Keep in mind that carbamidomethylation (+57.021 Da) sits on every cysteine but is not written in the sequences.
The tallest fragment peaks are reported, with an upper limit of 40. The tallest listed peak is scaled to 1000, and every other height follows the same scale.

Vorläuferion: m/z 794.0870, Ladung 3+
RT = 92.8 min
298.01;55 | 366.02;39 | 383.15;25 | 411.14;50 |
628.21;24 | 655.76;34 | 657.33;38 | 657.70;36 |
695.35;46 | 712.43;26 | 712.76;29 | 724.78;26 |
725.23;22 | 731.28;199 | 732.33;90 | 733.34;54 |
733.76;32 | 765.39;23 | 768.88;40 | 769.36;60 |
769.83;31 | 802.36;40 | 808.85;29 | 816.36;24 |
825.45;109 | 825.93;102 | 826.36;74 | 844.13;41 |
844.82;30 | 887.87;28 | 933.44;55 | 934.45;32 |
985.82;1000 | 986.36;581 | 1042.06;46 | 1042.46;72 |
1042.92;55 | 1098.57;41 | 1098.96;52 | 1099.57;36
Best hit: AILLPVSAPFHSTLMAPAADAMR
How sure: high
Competing matches: none found
Mods: none; Elemental formula: C107H174N28O29S2; Calculated mass: 2379.2443 Da; Mass error: -2.2 ppm; Backbone bonds with an ion: 8 of 22; Observed mass: 2379.239 Da
Peak annotations:
731.28,y7
802.36,y8
933.44,y9
844.13,y16++
985.82,y19++
1042.06,y20++
1098.57,y21++
298.01,b3
411.14,b4
765.39,b8
825.45,b16++
732.33,y7 iso1
934.45,y9 iso1

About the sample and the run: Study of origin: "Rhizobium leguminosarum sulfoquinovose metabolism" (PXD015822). Source species: Rhizobium cf. leguminosarum. Whole-cell lysates in SDS buffer, acetone precipitation, urea/thiourea resuspension, TCEP reduction, chloroacetamide alkylation, overnight trypsin digestion, C18 StageTip cleanup; label-free DDA on LTQ Orbitrap Elite. Digestion protease: trypsin. Acquisition: CID on LTQ Orbitrap Elite. Fragment masses are of low resolution, good to about 0.5 m/z.